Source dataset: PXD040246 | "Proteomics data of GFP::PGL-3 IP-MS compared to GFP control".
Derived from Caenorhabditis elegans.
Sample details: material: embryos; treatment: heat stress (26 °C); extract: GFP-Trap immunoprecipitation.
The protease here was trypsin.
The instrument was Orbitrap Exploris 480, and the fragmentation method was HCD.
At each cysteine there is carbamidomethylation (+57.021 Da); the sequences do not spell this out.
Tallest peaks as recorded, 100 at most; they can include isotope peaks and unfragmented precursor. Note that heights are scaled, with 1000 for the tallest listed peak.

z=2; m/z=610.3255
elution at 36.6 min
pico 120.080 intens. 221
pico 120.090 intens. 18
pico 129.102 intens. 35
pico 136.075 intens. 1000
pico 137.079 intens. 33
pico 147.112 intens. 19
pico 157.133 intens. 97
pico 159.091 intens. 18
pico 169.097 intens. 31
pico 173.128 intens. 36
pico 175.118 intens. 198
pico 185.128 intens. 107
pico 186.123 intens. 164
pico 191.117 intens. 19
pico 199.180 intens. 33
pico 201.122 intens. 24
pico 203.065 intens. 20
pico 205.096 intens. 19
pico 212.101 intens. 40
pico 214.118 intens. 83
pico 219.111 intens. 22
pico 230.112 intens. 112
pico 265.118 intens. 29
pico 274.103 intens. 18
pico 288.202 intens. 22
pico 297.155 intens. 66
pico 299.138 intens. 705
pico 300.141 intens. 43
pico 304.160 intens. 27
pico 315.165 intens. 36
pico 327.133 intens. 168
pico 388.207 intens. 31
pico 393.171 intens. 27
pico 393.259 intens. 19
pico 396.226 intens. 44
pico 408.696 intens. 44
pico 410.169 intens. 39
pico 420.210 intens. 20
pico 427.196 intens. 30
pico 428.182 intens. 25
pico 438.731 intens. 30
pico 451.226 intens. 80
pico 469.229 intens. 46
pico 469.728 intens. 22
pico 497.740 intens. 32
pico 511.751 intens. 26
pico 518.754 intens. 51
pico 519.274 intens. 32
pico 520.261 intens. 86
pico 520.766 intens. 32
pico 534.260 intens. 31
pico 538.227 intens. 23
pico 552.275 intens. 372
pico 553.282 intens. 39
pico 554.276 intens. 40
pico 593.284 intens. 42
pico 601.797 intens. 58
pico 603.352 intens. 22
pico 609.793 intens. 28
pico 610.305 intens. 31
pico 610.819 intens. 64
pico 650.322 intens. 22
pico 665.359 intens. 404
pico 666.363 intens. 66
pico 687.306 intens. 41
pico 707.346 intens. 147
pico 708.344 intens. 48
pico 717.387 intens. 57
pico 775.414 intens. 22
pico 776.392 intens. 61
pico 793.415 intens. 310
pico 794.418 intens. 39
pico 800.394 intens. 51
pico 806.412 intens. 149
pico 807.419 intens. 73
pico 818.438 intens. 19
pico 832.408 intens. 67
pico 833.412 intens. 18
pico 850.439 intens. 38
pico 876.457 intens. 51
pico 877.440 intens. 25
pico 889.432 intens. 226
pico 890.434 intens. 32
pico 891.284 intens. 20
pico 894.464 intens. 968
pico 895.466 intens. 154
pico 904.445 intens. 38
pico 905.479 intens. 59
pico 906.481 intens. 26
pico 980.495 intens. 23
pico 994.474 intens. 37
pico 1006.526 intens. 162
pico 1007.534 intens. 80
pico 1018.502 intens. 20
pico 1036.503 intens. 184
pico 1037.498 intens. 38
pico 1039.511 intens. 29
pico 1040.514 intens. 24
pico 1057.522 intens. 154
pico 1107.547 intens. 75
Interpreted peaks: y1 175.118, y6 650.322, y7 707.346, y8 806.412, y9 905.479, y10 1006.526, b2 214.118, b3 315.165, b7 717.387, b3-H2O 297.155, b4-H2O 396.226, a2 186.123, immonium F 120.080, y7 13C 708.344, y8 13C 807.419, y9 13C 906.481, y10 13C 1007.534
Matches:
- NVTVVGFEAAGR [99%]
Modifications: none | Elemental formula: C53H86N16O17 | Precursor error: +0.6 ppm | Bond coverage: 7 of 11 | From protein: Target of rapamycin complex subunit lst8 (mlst-8, P91040) | Location: 124-135 | Measured neutral mass: 1218.636 Da | Order not fixed by the main ion series: N1-V2, E8-G11